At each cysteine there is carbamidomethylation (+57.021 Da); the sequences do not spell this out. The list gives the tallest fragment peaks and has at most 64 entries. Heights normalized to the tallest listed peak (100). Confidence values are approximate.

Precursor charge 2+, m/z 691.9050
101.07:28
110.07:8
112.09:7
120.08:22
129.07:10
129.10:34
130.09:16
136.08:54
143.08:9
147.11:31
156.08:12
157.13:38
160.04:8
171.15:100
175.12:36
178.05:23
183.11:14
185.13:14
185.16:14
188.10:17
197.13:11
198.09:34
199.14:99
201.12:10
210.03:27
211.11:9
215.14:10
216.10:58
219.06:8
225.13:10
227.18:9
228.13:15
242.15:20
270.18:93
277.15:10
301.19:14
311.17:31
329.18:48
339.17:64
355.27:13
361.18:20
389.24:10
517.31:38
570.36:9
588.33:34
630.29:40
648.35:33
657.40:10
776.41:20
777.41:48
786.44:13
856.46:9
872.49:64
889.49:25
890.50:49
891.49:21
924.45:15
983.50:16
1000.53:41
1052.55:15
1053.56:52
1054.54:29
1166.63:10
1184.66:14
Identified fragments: {"y1": 147.11, "y3": 389.24, "y5": 588.33, "y8": 872.49, "y9": 1000.53, "y11": 1184.66, "b2": 199.14, "b3": 270.18, "y1-H2O": 129.10, "y1-NH3": 130.09, "a2": 171.15, "imm. Q": 101.07}
Best hit: VVAIQGNIAQELK
Reliability: 99%
Mods: none; Elemental formula: C61H107N17O19; Mass error: +1.8 ppm; Share of listed intensity explained: 33%; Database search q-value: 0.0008; Residues the ladder does not order: G6-I8, A9-Q10, E11-L12

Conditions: The proteins had been digested by trypsin. Spectra from Orbitrap Fusion. Charge deconvolution was applied to those fragments whose charge was readable.